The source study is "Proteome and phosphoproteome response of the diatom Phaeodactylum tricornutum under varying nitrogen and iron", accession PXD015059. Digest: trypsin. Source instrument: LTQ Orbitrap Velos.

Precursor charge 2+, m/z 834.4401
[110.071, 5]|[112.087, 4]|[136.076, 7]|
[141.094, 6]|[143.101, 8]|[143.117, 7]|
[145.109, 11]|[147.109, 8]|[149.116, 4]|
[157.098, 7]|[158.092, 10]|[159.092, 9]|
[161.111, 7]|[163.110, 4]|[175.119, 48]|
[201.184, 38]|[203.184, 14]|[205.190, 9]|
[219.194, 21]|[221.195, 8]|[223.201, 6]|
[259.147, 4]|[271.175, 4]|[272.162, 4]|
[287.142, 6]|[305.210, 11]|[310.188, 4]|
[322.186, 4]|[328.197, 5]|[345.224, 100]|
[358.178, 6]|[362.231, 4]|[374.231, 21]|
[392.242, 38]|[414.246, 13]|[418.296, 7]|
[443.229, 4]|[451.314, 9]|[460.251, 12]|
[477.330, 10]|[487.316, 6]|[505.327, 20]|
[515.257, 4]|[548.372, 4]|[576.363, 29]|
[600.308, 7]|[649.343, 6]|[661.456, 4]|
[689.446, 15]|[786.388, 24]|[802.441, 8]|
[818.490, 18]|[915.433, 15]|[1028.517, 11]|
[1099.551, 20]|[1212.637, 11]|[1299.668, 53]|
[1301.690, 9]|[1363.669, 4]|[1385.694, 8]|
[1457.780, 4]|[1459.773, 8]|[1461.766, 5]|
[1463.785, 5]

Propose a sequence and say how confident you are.
[iTRAQ8plex]-SLALEWGM[Oxidation]DGIR
ID confidence: 0.98
Could also be: none

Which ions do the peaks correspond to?
112.087 imm R-NH3, 158.092 y1-NH3, 159.092 imm W, 175.119 y1, 271.175 y2-NH3, 305.210 cleaved tag, 328.197 y3-NH3, 345.224 y3, 392.242 b1, 443.229 y4-NH3, 460.251 y4, 477.330 a2, 487.316 b2-H2O, 505.327 b2, 548.372 a3, 576.363 b3, 600.308 y6-CH4SO, 661.456 a4, 689.446 b4, 786.388 y7-CH4SO, 802.441 parent-CH4SO^2, 818.490 b5, 915.433 y8-CH4SO, 1028.517 y9-CH4SO, 1099.551 y10-CH4SO, 1212.637 y11-CH4SO

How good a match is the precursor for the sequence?
With a calculated m/z of 834.4400, the error comes to +0.1 ppm.

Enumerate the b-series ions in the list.
b1, b2, b3, b4 and b5.

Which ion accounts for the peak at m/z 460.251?
Ion y4 is the peak at m/z 460.251: the last 4 residues (DGIR), charge 1+.